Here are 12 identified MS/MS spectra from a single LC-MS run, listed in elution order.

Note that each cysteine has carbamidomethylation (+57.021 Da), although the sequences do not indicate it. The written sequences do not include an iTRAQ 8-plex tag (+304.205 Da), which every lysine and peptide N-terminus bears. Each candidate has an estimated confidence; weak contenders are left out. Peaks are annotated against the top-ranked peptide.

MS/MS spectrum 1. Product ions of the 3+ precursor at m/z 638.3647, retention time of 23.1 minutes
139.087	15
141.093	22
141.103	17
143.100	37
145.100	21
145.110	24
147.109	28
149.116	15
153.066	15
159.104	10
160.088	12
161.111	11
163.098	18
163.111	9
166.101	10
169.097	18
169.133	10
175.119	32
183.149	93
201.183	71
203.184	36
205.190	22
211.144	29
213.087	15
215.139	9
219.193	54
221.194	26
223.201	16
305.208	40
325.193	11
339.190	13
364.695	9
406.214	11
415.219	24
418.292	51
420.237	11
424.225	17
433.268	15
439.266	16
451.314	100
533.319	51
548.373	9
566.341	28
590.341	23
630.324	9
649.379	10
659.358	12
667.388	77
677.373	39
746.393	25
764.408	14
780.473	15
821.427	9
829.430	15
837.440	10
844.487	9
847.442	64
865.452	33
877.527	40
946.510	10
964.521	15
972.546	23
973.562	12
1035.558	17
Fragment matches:
m/z 141.103: int. AP-CO
m/z 169.097: int. AP
m/z 183.149: int. PI-CO
m/z 211.144: int. PI
m/z 215.139: int. IT
m/z 305.208: intact tag
m/z 325.193: y3-H2O^2
m/z 418.292: b1
m/z 439.266: y5^2
m/z 451.314: y1
m/z 533.319: b2
m/z 566.341: y2
m/z 590.341: b3
m/z 649.379: y3-H2O
m/z 659.358: b4-H2O
m/z 667.388: y3
m/z 677.373: b4
m/z 746.393: b5-H2O
m/z 764.408: b5
m/z 780.473: y4
m/z 847.442: b6-H2O
m/z 865.452: b6
m/z 877.527: y5
m/z 946.510: b7-H2O
m/z 964.521: b7
m/z 1035.558: b8
Best match: IDGSSTVAPITDK isolated at M+1
Estimated confidence: 99%
Monoisotopic mass: 1911.0774 Da | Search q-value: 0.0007 | Protein match: Phosphate-binding protein (sphX, B0JWI1) | Stretches of unproven order: none

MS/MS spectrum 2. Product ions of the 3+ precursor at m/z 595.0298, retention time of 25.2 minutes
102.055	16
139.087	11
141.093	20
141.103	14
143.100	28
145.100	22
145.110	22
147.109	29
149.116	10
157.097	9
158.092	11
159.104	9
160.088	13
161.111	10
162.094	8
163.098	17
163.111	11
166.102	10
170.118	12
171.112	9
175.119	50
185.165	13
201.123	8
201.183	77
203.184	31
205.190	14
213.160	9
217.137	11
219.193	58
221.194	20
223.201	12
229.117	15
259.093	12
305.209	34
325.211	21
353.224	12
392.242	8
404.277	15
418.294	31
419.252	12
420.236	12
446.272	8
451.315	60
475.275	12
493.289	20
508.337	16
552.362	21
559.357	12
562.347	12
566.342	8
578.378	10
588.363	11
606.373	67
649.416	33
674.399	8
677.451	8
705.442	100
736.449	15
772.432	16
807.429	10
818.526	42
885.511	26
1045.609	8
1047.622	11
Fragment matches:
m/z 102.055: imm. E
m/z 305.209: intact tag
m/z 325.211: y3^2
m/z 392.242: b1
m/z 451.315: y1
m/z 475.275: b2-H2O
m/z 493.289: b2
m/z 552.362: y2
m/z 578.378: a3
m/z 588.363: b3-H2O
m/z 606.373: b3
m/z 649.416: y3
m/z 677.451: a4
m/z 705.442: b4
m/z 736.449: y4
m/z 818.526: b5
Best match: STLVIVESPTK isolated at M+1
Estimated confidence: 99%
Monoisotopic mass: 1781.0760 Da | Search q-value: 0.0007 | Protein match: DNA topoisomerase 1 (topA, B0JHS3) | Stretches of unproven order: V6-E7

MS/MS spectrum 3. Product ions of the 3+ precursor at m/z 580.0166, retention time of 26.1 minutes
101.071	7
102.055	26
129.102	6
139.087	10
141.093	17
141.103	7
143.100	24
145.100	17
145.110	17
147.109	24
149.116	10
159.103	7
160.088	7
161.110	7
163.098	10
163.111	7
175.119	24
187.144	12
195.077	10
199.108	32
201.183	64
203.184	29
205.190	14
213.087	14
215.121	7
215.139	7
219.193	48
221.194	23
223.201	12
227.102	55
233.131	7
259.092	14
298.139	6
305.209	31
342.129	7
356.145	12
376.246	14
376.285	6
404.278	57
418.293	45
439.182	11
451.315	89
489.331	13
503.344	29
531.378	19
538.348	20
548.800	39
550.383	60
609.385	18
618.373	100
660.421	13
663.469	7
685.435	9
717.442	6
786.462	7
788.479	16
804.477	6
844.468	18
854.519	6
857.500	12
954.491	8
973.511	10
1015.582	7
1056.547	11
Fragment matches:
m/z 102.055: imm. E
m/z 305.209: intact tag
m/z 342.129: int. DPE
m/z 356.145: int. PEE
m/z 376.285: a1
m/z 404.278: b1
m/z 451.315: y1
m/z 503.344: b2
m/z 550.383: y2
m/z 618.373: b3
m/z 663.469: y3
m/z 844.468: b5
m/z 973.511: b6
m/z 1056.547: b7-H2O
Best match: VVDPEETLVK isolated at M+1
Estimated confidence: 99%
Monoisotopic mass: 1736.0181 Da | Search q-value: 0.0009 | Protein match: ATP-dependent 6-phosphofructokinase (pfkA, B0JY55) | Stretches of unproven order: P4-E5

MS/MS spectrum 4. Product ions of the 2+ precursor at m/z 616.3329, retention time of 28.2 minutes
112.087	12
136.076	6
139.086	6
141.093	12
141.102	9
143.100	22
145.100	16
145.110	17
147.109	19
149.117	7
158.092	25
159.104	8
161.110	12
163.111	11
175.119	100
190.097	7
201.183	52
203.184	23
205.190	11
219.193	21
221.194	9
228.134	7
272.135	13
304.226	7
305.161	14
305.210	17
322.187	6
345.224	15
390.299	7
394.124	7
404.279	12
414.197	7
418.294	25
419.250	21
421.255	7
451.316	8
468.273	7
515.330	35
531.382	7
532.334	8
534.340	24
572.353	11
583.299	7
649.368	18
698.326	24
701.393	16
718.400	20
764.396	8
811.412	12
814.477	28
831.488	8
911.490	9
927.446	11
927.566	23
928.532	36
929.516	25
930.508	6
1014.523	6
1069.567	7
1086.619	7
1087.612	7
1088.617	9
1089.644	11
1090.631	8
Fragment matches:
m/z 112.087: imm. R-NH3
m/z 136.076: imm. Y
m/z 158.092: y1-NH3
m/z 175.119: y1
m/z 305.161: y2-NH3
m/z 305.210: intact tag
m/z 322.187: y2
m/z 421.255: y3
m/z 468.273: b1
m/z 534.340: y4
m/z 583.299: b2
m/z 649.368: y5
m/z 698.326: b3
m/z 764.396: y6
m/z 811.412: b4
Best match: YN(deam)N(deam)IVFR
Estimated confidence: 99%
Monoisotopic mass: 1230.6551 Da | Precursor error: -3.2 ppm | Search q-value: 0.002 | Protein match: Porin type major outer membrane protein (MAE_27990, B0JJH9) | Stretches of unproven order: none

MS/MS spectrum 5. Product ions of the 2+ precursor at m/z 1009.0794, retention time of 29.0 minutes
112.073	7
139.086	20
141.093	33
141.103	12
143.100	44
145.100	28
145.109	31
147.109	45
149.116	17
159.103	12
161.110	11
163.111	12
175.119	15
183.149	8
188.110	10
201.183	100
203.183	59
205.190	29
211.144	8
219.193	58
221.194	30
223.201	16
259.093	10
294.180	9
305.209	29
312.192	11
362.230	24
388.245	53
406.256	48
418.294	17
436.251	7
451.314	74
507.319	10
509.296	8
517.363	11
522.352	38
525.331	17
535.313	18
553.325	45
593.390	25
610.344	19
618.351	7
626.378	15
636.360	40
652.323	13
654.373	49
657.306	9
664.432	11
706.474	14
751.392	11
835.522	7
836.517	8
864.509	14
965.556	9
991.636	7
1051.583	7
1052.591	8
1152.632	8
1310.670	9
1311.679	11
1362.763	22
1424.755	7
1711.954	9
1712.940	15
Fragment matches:
m/z 294.180: int. TPL-H2O
m/z 305.209: intact tag
m/z 312.192: int. TPL
m/z 406.256: b1
m/z 451.314: y1
m/z 522.352: y2
m/z 525.331: a2
m/z 535.313: b2-H2O
m/z 553.325: b2
m/z 593.390: y3
m/z 626.378: a3
m/z 636.360: b3-H2O
m/z 654.373: b3
m/z 657.306: int. PLTSEE
m/z 706.474: y4
m/z 835.522: y5
m/z 836.517: a5
m/z 864.509: b5
m/z 965.556: b6
m/z 1051.583: y7
m/z 1052.591: b7
m/z 1152.632: y8
m/z 1310.670: b9
m/z 1311.679: b9+i
m/z 1362.763: y10
Best match: TFTPLTSEELAAK isolated at M+1
Estimated confidence: 99%
Monoisotopic mass: 2015.1400 Da | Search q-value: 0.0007 | Protein match: Succinate-semialdehyde dehydrogenase [NAD(P)+] (MAE_25340, B0JI58) | Stretches of unproven order: P4-L5

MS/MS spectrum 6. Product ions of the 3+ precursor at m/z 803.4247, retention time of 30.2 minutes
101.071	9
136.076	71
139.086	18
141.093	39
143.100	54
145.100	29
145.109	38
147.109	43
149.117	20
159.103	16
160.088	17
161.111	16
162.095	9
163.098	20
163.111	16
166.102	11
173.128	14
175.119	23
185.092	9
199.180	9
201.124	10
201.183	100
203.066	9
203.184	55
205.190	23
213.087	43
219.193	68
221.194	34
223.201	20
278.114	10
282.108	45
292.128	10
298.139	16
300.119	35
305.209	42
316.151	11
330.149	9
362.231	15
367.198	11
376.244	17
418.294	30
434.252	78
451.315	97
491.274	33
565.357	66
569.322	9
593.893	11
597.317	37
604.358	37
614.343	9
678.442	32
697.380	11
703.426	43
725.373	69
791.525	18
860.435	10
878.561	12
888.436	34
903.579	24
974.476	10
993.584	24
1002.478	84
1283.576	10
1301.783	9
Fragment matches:
m/z 101.071: imm. Q
m/z 136.076: imm. Y
m/z 282.108: int. PDS-H2O
m/z 298.139: int. DSL-H2O
m/z 300.119: int. PDS
m/z 305.209: intact tag
m/z 316.151: int. DSL
m/z 434.252: b1
m/z 451.315: y1
m/z 565.357: y2
m/z 569.322: a2
m/z 597.317: b2
m/z 678.442: y3
m/z 697.380: a3
m/z 725.373: b3
m/z 791.525: y4
m/z 878.561: y5
m/z 888.436: b4
m/z 993.584: y6
m/z 1002.478: b5
m/z 1283.576: b8-H2O
Best match: EYQYNPDSLN(deam)SLLNK isolated at M+1
Estimated confidence: 90%
Monoisotopic mass: 2406.2528 Da | Protein match: Acetate kinase (ackA, B0JMT8) | Stretches of unproven order: P6-L9

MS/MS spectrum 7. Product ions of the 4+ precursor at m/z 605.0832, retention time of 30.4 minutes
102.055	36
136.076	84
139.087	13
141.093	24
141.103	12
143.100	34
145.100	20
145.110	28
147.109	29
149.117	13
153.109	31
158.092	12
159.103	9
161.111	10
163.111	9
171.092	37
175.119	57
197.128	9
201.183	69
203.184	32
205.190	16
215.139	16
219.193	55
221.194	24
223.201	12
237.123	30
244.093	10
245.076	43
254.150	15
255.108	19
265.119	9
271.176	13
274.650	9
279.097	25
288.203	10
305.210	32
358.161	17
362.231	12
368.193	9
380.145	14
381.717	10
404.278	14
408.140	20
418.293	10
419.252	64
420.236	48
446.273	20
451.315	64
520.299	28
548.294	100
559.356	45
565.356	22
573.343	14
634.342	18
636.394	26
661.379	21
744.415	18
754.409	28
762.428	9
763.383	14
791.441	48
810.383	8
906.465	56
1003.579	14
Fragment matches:
m/z 102.055: imm. E
m/z 136.076: imm. Y
m/z 305.210: intact tag
m/z 358.161: int. DEI
m/z 380.145: int. TYD
m/z 408.140: int. YDE
m/z 419.252: b1
m/z 451.315: y1
m/z 520.299: a2
m/z 548.294: b2
m/z 565.356: y2
m/z 636.394: y3
m/z 661.379: b3
m/z 744.415: b4-H2O
m/z 762.428: b4
m/z 1003.579: y7-H2O
Best match: NELTYDEILNTGLANK isolated at M+1
Estimated confidence: 85%
Monoisotopic mass: 2415.3107 Da | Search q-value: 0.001 | Protein match: Photosystem II extrinsic protein O (psbO, B0JTE4) | Stretches of unproven order: Y5-L13

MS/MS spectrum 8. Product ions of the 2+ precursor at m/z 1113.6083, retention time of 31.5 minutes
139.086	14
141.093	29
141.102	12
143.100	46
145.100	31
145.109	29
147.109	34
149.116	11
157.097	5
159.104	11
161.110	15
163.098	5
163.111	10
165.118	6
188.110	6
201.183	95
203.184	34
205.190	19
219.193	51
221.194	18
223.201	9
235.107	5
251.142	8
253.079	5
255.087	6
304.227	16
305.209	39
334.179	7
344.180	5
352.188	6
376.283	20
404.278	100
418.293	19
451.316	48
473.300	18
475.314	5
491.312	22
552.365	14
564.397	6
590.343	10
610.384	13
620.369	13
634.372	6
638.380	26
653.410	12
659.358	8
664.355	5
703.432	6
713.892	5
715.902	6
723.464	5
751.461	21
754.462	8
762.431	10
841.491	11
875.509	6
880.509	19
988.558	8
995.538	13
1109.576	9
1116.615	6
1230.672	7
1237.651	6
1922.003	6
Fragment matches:
m/z 305.209: intact tag
m/z 376.283: a1
m/z 404.278: b1
m/z 451.316: y1
m/z 473.300: b2-H2O
m/z 491.312: b2
m/z 552.365: y2
m/z 610.384: a3
m/z 620.369: b3-H2O
m/z 638.380: b3
m/z 653.410: y3
m/z 664.355: y9-H2O^2
m/z 723.464: a4
m/z 751.461: b4
m/z 754.462: y4
m/z 841.491: y5
m/z 880.509: b5
m/z 988.558: y6
m/z 995.538: b6
m/z 1109.576: b7
m/z 1116.615: y7
m/z 1230.672: y8
m/z 1237.651: b8
Best match: VSFLEN(deam)NQFSTTTK isolated at M+1
Estimated confidence: 85%
Monoisotopic mass: 2224.1837 Da | Protein match: Porin type major outer membrane protein (MAE_06090, B0JPC0) | Stretches of unproven order: none

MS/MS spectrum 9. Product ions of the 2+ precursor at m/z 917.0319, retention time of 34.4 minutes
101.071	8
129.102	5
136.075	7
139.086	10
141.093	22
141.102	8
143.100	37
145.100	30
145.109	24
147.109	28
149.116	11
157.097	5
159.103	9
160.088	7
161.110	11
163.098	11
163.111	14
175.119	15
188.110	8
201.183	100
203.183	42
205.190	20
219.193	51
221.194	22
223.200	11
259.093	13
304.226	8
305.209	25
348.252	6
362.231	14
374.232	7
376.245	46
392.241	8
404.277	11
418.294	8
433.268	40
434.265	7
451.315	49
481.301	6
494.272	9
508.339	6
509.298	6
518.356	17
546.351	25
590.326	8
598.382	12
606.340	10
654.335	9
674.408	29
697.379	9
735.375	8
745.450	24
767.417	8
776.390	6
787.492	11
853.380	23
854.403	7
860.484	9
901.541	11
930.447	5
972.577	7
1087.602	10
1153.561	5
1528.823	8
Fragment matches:
m/z 101.071: imm. Q
m/z 305.209: intact tag
m/z 348.252: a1
m/z 376.245: b1
m/z 433.268: b2
m/z 451.315: y1
m/z 518.356: a3
m/z 546.351: b3
m/z 598.382: y2
m/z 674.408: b4
m/z 745.450: y3
m/z 787.492: b5
m/z 901.541: b6
m/z 972.577: b7
m/z 1087.602: b8
Best match: AGIQLNAN(deam)FFK isolated at M+1
Estimated confidence: 90%
Monoisotopic mass: 1831.0453 Da | Protein match: Glyceraldehyde-3-phosphate dehydrogenase (MAE_34890, B0JMM6) | Stretches of unproven order: none

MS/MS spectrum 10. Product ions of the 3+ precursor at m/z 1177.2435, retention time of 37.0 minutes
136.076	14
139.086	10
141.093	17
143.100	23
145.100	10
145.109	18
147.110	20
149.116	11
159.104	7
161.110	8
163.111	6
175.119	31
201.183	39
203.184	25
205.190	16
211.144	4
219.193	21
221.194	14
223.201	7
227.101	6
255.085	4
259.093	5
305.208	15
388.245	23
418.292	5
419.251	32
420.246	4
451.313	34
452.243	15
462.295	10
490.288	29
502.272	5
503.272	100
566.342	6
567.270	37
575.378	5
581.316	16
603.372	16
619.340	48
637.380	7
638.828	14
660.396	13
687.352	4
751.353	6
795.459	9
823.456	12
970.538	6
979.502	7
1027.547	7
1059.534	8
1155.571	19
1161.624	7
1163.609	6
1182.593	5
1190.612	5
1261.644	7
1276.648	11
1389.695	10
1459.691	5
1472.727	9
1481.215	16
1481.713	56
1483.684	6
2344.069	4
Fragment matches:
m/z 175.119: y1
m/z 452.243: b1
m/z 503.272: y9^2
m/z 567.270: b2
m/z 581.316: y10^2
m/z 619.340: y5
m/z 638.828: y11^2
m/z 751.353: b4
m/z 1161.624: y10
m/z 1276.648: y11
m/z 1472.727: y26-NH3^2
m/z 1481.215: y26^2
m/z 1481.713: y26^2+i
Best match: M(ox)N(deam)PSPESTFVCPIIIEDDRTGLDTETIR isolated at M+2
Estimated confidence: 90%
Monoisotopic mass: 3526.7114 Da | Protein match: Glycogen phosphorylase (MAE_04570, B0JNB5) | Stretches of unproven order: P3-S4, P5-D17, T20-D23, T24-I27

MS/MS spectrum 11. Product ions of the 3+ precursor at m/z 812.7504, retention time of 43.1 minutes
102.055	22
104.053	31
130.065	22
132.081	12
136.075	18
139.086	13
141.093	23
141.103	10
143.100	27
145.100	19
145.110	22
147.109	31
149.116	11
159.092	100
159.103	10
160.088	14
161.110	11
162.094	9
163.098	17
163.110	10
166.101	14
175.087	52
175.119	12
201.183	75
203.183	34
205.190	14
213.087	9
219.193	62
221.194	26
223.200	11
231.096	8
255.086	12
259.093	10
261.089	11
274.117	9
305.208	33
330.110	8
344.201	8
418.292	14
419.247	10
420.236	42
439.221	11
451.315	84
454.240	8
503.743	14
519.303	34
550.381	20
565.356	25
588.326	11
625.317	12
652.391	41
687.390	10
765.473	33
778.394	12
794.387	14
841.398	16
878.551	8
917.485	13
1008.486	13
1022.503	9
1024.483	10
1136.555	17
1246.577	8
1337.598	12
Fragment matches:
m/z 102.055: imm. E
m/z 104.053: imm. M
m/z 159.092: imm. W
m/z 305.208: intact tag
m/z 420.236: b1
m/z 451.315: y1
m/z 519.303: b2
m/z 565.356: y2
m/z 652.391: y3
m/z 765.473: y4
m/z 778.394: b4
m/z 878.551: y5
m/z 1008.486: b6
Best match: DVCVTEM(ox)ESWILSNK isolated at M+1
Estimated confidence: 95%
Monoisotopic mass: 2434.2334 Da | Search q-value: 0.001 | Protein match: Isocitrate dehydrogenase [NADP] (icd, B0JL76) | Stretches of unproven order: C3-V4, T5-E6, M7-W10

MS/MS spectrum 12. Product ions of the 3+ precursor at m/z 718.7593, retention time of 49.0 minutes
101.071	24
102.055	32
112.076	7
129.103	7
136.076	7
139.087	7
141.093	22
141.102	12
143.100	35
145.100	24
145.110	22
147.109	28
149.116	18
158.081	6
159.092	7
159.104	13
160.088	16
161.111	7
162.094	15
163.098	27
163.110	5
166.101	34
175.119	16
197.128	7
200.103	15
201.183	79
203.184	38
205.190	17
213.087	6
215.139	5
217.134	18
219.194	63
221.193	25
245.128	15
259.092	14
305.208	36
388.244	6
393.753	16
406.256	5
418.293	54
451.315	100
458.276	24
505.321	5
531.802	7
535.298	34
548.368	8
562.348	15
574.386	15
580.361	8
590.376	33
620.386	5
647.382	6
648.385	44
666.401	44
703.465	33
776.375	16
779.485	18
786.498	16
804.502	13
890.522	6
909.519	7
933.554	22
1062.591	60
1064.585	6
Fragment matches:
m/z 101.071: imm. Q
m/z 102.055: imm. E
m/z 305.208: intact tag
m/z 418.293: b1
m/z 451.315: y1
m/z 562.348: y2-NH3
m/z 590.376: b3
m/z 648.385: y3-H2O
m/z 666.401: y3
m/z 703.465: b4
m/z 779.485: y4
m/z 786.498: b5-H2O
m/z 804.502: b5
m/z 890.522: y5-NH3
m/z 933.554: b6
m/z 1062.591: b7
Best match: ITALTEELAQLSQK isolated at M+1
Estimated confidence: 99%
Monoisotopic mass: 2152.2565 Da | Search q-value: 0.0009 | Protein match: ABC-transporter ATP-binding protein (MAE_03420, B0JN00) | Stretches of unproven order: T2-A3, L8-Q10, S12-Q13

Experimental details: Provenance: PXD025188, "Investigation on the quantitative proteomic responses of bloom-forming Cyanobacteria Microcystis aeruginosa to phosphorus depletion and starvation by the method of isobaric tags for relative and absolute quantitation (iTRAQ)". Biological source: Microcystis aeruginosa. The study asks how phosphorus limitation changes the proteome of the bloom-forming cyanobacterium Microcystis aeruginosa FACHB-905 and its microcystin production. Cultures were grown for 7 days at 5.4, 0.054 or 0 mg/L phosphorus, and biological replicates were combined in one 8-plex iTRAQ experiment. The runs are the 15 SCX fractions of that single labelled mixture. Cells ground in liquid nitrogen, TCA/acetone precipitation, SDT lysis, FASP trypsin digestion, 8-plex iTRAQ labelling, pooled, SCX fractionation into 15 fractions, C18 nanoLC-MS/MS (60 min) on Q Exactive, positive mode, top-10 HCD. Sample details: strain: FACHB-905; material: cells; medium: BG-11 with varied phosphorus; time: 7 days; mixed conditions: phosphorus 5.4 mg/L (2 replicates), 0.054 mg/L (3 replicates), 0 mg/L (3 replicates); fraction: SCX fraction 5. Digestion enzyme: trypsin. Setup: Q Exactive HF, HCD.